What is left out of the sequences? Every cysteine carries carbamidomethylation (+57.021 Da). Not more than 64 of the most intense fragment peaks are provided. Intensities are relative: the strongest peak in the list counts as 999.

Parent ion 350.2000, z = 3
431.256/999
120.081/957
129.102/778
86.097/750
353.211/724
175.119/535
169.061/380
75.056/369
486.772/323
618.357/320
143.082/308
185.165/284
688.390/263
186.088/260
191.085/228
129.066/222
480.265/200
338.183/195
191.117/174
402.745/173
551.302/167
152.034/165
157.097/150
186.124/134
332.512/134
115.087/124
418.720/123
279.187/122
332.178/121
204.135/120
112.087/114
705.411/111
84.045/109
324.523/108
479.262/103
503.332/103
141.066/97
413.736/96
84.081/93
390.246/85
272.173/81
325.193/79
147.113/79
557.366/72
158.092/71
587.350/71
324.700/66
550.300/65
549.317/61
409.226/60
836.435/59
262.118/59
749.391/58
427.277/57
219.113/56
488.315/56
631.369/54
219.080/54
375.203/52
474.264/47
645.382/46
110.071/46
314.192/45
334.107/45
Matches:
1. LVSMDLSKR | 99%
Source protein: Nudix hydrolase domain-containing protein (FRAAL2015, Q0RP69); Protein's organism: Frankia alni
Explained peaks: 175.119: y1, 390.246: y3, 503.332: y4, 618.357: y5, 749.391: y6, 375.203: y6 2+, 836.435: y7, 418.720: y7 2+, 158.092: y1-NH3, 185.165: a2, 84.081: imm(K-NH3), 86.097: imm(L/I), 112.087: imm(R-NH3)

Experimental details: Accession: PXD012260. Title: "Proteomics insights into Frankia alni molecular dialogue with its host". Sample origin: Frankia alni ACN14a. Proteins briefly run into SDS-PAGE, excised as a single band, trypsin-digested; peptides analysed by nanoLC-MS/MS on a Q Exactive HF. The peptides result from digestion with trypsin.